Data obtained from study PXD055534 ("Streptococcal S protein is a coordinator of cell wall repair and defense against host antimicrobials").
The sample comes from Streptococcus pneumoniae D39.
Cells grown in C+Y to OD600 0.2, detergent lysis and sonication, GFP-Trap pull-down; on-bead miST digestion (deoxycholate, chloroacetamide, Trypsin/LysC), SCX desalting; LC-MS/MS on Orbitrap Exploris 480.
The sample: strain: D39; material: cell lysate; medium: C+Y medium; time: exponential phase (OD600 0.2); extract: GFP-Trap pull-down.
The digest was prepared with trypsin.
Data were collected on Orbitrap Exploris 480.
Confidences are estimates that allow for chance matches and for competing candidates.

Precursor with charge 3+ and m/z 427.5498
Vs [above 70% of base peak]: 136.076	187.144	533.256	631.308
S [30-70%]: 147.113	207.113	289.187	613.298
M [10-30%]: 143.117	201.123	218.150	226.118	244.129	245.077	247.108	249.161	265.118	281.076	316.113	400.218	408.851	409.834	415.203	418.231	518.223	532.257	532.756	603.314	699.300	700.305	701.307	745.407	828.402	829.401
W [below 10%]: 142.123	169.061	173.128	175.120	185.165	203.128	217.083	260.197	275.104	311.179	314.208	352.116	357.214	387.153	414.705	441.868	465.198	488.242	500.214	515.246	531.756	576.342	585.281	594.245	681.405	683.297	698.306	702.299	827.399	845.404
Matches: {"EYDKLVDEAAK": "99%"}
Modifications: none; Chemical formula: C56H89N13O21; Calculated monoisotopic mass: 1279.6296 Da; Explained intensity: 48%; Cleavages seen: 6 of 10; Neutral mass: 1279.628 Da; Residues whose order the peaks leave open: E1-K4, L5-V6
Interpreted peaks:
631.308: b5-H2O
533.256: y5
136.076: immonium Y
147.113: y1
289.187: y3
218.150: y2
316.113: int. DEA
244.129: int. DK
245.077: int. DE
201.123: y2-NH3
518.223: b4-H2O
418.231: y4
745.407: y7
400.218: y4-H2O
265.118: a2
217.083: int. DE-CO
387.153: int. DEAA
515.246: y5-H2O
845.404: b7-H2O
275.104: b2-H2O
357.214: int. DKL